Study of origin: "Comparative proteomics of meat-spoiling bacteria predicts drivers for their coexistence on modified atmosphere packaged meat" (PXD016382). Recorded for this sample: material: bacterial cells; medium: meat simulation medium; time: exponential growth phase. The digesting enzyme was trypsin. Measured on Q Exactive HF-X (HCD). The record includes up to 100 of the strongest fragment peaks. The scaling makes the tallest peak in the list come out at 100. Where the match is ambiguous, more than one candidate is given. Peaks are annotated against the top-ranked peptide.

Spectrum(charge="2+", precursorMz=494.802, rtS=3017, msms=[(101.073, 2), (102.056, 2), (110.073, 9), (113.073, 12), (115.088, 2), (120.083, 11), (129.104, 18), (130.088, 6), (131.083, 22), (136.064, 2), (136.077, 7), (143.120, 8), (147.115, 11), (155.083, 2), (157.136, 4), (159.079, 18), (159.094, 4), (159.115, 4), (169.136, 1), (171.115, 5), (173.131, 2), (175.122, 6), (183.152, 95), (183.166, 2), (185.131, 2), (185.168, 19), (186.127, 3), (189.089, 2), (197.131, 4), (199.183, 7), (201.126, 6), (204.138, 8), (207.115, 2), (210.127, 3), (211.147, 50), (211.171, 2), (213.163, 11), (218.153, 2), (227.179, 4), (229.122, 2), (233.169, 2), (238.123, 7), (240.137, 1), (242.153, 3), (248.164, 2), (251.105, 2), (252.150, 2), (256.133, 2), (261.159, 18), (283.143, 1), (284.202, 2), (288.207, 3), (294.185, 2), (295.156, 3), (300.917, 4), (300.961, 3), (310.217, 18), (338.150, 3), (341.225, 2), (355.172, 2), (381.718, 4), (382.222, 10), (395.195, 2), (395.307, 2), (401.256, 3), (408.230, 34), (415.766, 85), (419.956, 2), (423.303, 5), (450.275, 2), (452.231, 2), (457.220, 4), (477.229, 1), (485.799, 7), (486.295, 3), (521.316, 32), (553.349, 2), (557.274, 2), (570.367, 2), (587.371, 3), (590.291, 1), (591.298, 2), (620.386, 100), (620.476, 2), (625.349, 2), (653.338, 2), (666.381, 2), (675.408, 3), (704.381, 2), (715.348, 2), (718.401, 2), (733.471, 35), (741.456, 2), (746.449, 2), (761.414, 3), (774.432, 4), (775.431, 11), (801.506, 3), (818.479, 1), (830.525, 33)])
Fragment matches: 147.115 y_1 +K, 204.138 y_2 +G, 261.159 y_3 +G, 408.230 y_4 +F, 521.316 y_5 +I, 620.386 y_6 +V, 733.471 y_7 +I, 830.525 y_8 +P, 415.766 y_8++, 159.079 b_2 +GT, 256.133 b_3 +P, 129.104 y_1-H2O, 130.088 y_1-NH3, 186.127 y_2-H2O, 238.123 b_3-H2O, 450.275 b_5-H2O, 131.083 a_2, 485.799 p-H2O++, 183.152 int PI-CO, 185.168 int IV-CO, 211.147 int PI, 213.163 int IV, 310.217 int PIV, 423.303 int PIVI, 120.083 Imm-F
Plausible peptides:
1. GTPIVIFGGK, probability 99%
Modified residues: none
Elemental formula: C47H77N11O12
Theoretical neutral mass: 987.5753 Da
Matched intensity: 74%
Bonds covered: 8 of 9
Taxon: Brochothrix thermosphacta
Precursor neutral mass: 987.589 Da